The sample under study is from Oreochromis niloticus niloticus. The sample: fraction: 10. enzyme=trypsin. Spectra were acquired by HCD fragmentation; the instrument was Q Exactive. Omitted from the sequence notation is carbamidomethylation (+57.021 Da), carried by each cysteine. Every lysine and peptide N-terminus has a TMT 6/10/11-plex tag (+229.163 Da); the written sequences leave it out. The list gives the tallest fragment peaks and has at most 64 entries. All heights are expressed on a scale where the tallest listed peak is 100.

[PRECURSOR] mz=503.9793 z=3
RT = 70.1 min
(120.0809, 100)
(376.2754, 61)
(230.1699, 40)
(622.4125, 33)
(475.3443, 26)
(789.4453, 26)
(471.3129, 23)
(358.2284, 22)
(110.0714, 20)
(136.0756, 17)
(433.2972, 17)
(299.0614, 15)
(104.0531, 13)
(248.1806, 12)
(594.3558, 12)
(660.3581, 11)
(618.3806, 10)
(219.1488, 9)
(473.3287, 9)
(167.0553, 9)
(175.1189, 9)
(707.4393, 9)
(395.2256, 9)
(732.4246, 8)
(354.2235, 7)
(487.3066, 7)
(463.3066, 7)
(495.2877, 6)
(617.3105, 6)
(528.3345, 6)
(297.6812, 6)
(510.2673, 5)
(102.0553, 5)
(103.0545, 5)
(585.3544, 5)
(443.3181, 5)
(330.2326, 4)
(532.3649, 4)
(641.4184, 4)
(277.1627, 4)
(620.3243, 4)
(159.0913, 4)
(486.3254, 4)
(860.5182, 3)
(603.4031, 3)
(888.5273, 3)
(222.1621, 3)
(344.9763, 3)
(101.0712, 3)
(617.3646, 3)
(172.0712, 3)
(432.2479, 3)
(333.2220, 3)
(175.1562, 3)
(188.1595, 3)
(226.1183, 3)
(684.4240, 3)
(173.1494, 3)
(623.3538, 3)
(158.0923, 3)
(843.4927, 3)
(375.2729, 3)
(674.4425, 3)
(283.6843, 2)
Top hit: QIFNGVFVK (confidence 0.99)
Elemental formula: C67[13C]8H118N14[15N]2O16; Mass error: +2.6 ppm; Backbone bonds with an ion: 8 of 8; Species: Oreochromis niloticus; Residues the ladder does not order: none
What each peak is: y1 = 376.28, y2 = 475.34, y3 = 622.41, b1 = 358.23, b2 = 471.31, b3 = 618.38, b4 = 732.42, b5 = 789.45, a1 = 330.23, a2 = 443.32, internal-NG = 172.07, imm Q = 101.07, imm F = 120.08, whole tag = 230.17
Probably mixed in: HGAVIMAAVGK, charge 3, m/z 504.64; its peaks: y2 = 433.30, b3 = 495.29, y3 = 532.36, b4 = 594.36, y4 = 603.40, y5 = 674.44, b5 = 707.44